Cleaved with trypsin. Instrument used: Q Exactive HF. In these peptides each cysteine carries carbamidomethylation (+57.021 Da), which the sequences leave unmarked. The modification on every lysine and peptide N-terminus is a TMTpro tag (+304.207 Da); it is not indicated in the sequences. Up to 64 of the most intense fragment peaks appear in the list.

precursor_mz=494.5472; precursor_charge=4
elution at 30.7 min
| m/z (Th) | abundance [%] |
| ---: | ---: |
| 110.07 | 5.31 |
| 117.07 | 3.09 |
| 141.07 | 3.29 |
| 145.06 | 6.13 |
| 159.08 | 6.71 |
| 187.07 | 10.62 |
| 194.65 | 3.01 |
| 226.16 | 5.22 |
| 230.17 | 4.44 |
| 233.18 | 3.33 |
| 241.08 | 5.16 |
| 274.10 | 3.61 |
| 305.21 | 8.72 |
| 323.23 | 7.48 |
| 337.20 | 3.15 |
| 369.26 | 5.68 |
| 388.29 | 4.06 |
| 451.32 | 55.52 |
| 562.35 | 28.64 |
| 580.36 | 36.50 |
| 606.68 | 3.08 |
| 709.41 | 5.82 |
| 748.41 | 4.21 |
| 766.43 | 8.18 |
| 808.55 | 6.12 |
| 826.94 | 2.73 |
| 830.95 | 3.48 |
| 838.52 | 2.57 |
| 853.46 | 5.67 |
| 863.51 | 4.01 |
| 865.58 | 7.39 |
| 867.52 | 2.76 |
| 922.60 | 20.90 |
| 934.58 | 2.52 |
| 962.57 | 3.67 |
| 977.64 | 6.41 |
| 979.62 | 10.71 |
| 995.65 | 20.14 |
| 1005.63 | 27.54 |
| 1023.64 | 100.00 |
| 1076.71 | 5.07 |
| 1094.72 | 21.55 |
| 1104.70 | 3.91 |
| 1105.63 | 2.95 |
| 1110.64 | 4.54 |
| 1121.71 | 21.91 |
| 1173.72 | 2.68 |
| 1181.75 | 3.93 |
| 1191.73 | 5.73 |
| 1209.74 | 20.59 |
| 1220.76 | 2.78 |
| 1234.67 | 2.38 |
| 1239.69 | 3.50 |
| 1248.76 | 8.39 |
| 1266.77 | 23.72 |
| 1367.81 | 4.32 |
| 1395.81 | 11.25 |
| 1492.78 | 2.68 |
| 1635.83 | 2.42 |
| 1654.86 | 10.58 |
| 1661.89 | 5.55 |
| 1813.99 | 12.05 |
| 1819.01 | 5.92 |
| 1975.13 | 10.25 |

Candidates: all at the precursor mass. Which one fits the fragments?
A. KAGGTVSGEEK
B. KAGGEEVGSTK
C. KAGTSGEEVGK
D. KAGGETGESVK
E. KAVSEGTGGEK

(A)
Matched b and y ions by option: 14 for A, 6 for B, 5 for C, 6 for D and 7 for E.

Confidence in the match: 0.99
Peak assignments: 117.07 (int(SG-CO)), 141.07 (int(GT-H2O)), 145.06 (int(SG)), 159.08 (int(GT)), 187.07 (int(GE)), 226.16 (y1++), 274.10 (int(SGE)), 305.21 (whole tag), 369.26 (b1++), 451.32 (y1+), 562.35 (y2-H2O+), 580.36 (y2+), 709.41 (y3+), 748.41 (y4-H2O+), 766.43 (y4+), 808.55 (b2+), 853.46 (y5+), 865.58 (b3+), 922.60 (b4+), 995.65 (a5+), 1005.63 (b5-H2O+), 1023.64 (b5+), 1104.70 (b6-H2O+), 1181.75 (a7+), 1191.73 (b7-H2O+), 1209.74 (b7+), 1248.76 (b8-H2O+), 1266.77 (b8+), 1367.81 (a9+), 1395.81 (b9+)